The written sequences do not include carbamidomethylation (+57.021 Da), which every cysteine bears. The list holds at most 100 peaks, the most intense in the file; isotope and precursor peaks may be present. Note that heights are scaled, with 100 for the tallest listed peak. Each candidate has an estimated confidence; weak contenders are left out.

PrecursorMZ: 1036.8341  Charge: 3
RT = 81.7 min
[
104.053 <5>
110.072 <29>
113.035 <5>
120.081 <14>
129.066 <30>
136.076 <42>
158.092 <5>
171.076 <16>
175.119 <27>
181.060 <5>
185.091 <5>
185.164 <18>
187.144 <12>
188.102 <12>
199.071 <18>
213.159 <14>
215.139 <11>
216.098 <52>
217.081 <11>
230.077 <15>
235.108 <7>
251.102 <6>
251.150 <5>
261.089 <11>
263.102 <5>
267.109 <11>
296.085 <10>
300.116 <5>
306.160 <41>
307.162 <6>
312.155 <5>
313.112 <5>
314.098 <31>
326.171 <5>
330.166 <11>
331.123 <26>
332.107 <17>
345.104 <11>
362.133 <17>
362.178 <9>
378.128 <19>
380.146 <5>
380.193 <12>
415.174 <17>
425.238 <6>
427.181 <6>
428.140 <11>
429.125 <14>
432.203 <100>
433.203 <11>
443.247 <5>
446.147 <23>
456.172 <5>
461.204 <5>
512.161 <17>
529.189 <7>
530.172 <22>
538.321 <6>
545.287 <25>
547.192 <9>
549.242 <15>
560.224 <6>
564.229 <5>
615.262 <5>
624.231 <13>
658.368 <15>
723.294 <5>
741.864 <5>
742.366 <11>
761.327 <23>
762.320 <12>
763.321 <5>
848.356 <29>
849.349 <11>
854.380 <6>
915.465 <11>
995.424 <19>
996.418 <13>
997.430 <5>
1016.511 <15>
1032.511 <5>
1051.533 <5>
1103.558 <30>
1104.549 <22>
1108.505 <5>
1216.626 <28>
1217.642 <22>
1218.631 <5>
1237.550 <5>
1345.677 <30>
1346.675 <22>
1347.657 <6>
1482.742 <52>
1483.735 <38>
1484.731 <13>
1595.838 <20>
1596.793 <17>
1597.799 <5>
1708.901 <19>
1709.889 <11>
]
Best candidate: TNDDTIDFDYTVLLHELSTQEIIPCR [99%]
Cleavages seen: 16 of 25 | Taxon: Homo sapiens | Residues whose order the peaks leave open: T1-N2, I6-V12, Q20-E21, P24-C25
Peaks accounted for:
imm(H): 110.072
imm(F): 120.081
imm(Y): 136.076
y1-NH3: 158.092
y1: 175.119
int. TI-CO: 187.144
a2: 188.102
b2-NH3: 199.071
int. TI: 215.139
b2: 216.098
int. DT: 217.081
int. ND: 230.077
int. DF-CO: 235.108
int. LH: 251.150
int. DF: 263.102
int. HE: 267.109
int. DTI-H2O: 312.155
b3-H2O: 313.112
b3-NH3: 314.098
int. DTI: 330.166
b3: 331.123
int. DDT: 332.107
int. NDD: 345.104
int. DYT-H2O: 362.133
int. LHE-H2O: 362.178
int. DFD: 378.128
int. DYT: 380.146
int. LHE: 380.193
y3-NH3: 415.174
b4-H2O: 428.140
b4-NH3: 429.125
y3: 432.203
y3 13C: 433.203
b4: 446.147
b5-H2O: 529.189
b5-NH3: 530.172
y4: 545.287
b5: 547.192
y5: 658.368
y12(2+): 741.864
y7: 915.465
y8: 1016.511
y9: 1103.558
y10: 1216.626
y11: 1345.677
y11 13C: 1346.675
y12: 1482.742
y12 13C: 1483.735
y12 13C2: 1484.731
y13: 1595.838
y14: 1708.901
Probable second peptide in the scan: VIETLLM(ox)DTPSSYEAAMELFSPDQDMR (3+), giving b2 213.159, y2 306.160, b4 443.247, y4 549.242, y6 761.327, y7 848.356, y8 995.424, y9 1108.505, y10 1237.550

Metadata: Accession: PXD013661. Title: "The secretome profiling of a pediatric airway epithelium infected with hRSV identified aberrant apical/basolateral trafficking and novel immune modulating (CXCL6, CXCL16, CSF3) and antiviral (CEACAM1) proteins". In terms of species, the sample is from Homo sapiens. The sample: material: well-differentiated pediatric bronchial epithelial cell culture secretome; time: 96 hours post-infection. Enzyme used for proteolysis: trypsin. Instrument used: Q Exactive. Fragmentation used: HCD.